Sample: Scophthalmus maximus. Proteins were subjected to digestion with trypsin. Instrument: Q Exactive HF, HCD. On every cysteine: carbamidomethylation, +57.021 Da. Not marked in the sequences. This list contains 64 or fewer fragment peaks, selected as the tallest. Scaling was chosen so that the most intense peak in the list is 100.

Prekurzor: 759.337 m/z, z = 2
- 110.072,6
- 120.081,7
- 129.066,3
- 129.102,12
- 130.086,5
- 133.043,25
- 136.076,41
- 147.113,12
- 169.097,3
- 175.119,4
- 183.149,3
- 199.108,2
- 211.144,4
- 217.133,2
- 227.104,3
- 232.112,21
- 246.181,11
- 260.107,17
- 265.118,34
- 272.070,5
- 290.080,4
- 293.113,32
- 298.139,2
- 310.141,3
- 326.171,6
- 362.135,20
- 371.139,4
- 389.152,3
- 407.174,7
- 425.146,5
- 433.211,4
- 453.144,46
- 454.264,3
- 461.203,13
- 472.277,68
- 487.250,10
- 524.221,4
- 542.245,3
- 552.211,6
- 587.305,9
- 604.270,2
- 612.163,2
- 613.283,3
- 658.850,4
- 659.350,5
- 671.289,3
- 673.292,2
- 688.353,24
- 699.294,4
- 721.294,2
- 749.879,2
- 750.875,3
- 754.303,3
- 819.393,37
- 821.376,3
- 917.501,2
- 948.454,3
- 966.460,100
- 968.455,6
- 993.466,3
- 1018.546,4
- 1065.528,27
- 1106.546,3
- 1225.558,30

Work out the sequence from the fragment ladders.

The precursor ion at m/z 759.337 carries charge 2+, so its neutral mass is 1516.659 Da.

The y series is read from the C-terminus and starts from water plus a proton (19.018):
y1 147.113: +128.095 = K
y2 246.181: +99.068 = V
y4 472.277: +226.096 = tentatively E + P, order unknown
y5 587.305: +115.028 = D
y6 688.353: +101.048 = T
y7 819.393: +131.040 = M
y8 966.460: +147.067 = F
y9 1065.528: +99.068 = V
y10 1225.558: +160.030 = C(+57.02)
Delta (MH+ - last y): 292.11 = tentatively E + Y, order unknown

The b-ion series, read from the N-terminus, with a start of 1.007 (one proton):
b2 293.113: +292.106 = tentatively E + Y, order unknown
b3 453.144: +160.031 = C(+57.02)
b4 552.211: +99.067 = V

Putting the steps together: [gap 292.106]CVFMTD[gap 226.096]VK. This is not a full sequence.

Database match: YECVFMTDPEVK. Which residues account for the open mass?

Gap 292.106 -> YE (292.106)
Gap 226.096 -> PE (226.095)
The whole peptide comes to 1516.658 Da, against 1516.659 measured.

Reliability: near certain
Peak identities: y1 147.113, y2 246.181, y4 472.277, y5 587.305, y6 688.353, y7 819.393, y8 966.460, y9 1065.528, y10 1225.558, y10++ 613.283, b2 293.113, b3 453.144, b4 552.211, y1-H2O 129.102, y1-NH3 130.086, y4-H2O 454.264, y8-H2O 948.454, a2 265.118, a3 425.146, a4 524.221, int PE-CO 199.108, int PE 227.104, int CV-CO 232.112, int CV 260.107, int EC-H2O 272.070, int EC 290.080, int PEV 326.171, int ECV-H2O 371.139, int ECV 389.152, int CVF 407.174, F immonium 120.081, C(cam) immonium 133.043, Y immonium 136.076